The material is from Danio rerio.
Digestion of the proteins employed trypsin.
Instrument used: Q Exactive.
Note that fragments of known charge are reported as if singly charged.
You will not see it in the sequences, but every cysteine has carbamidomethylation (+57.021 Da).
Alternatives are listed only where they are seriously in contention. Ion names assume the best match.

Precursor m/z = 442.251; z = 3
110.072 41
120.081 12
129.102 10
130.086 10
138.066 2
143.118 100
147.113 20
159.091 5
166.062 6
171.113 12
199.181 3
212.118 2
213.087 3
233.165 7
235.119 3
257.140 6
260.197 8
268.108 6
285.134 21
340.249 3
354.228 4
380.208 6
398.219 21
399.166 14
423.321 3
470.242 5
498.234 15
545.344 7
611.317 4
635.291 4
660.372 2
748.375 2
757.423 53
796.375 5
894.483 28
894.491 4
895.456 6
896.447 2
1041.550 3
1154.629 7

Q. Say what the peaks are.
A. 147.113 is y1 +K | 260.197 is y2 +I | 545.344 is y4 +WV | 660.372 is y5 +D | 757.423 is y6 +P | 894.483 is y7 +H | 1041.550 is y8 +F | 1154.629 is y9 +L | 171.113 is b2 +GL | 129.102 is y1-H2O | 130.086 is y1-NH3 | 143.118 is a2 | 213.087 is int. PD | 235.119 is int. HP | 257.140 is int. FH-CO | 285.134 is int. FH | 398.219 is int. LFH | 399.166 is int. PDW | 498.234 is int. PDWV | 611.317 is int. PDWVI | 110.072 is Imm-H | 120.081 is Imm-F | 159.091 is Imm-W

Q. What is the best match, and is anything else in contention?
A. GLLFHPDWVIK (confident)

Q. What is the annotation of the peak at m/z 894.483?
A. m/z 894.483 is assigned as y7, that is, the last 7 residues (HPDWVIK), charge 1+.

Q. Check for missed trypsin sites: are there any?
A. No missed sites.

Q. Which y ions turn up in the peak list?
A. y1, y2, y4, y5, y6, y7, y8 and y9.